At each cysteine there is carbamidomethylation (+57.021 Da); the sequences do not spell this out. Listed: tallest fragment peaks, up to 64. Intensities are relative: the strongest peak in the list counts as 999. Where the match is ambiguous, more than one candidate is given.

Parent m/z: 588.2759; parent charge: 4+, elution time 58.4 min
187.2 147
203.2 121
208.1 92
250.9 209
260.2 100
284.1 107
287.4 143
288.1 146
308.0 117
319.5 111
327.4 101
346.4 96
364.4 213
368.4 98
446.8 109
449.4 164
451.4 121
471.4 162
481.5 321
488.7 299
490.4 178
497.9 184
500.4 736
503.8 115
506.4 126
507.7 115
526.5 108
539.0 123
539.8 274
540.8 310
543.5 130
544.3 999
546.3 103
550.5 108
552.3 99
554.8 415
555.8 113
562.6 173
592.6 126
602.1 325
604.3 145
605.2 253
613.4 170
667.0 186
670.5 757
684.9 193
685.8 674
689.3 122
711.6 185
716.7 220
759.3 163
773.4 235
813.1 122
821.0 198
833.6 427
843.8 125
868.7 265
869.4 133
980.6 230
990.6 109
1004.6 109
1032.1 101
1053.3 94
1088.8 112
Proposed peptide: (fo)-DSHHPASSFNVYFYGIPQGAK, probability 65%
Ions assigned: 203.2 a2, 250.9 y5^2, 497.9 b9^2, 500.4 y5, 554.8 b10^2, 602.1 b5, 604.3 b11^2, 613.4 y6, 670.5 y7, 685.8 b12^2, 759.3 b13^2, 833.6 y8, 869.4 b15^2, 980.6 y9

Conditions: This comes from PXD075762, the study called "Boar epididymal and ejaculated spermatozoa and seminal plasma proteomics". Sampled organism(s): Sus scrofa domesticus. Experimental condition: strain: Pietrain; material: ejaculated spermatozoa; health: mature fertile; fraction: gel band 16; extract: SDS extraction, SDS-PAGE in-gel tryptic digest. Enzyme: trypsin. The spectra come from LTQ Orbitrap Velos, and fragmentation was by CID. The fragment scans are low resolution (about ±0.5 m/z).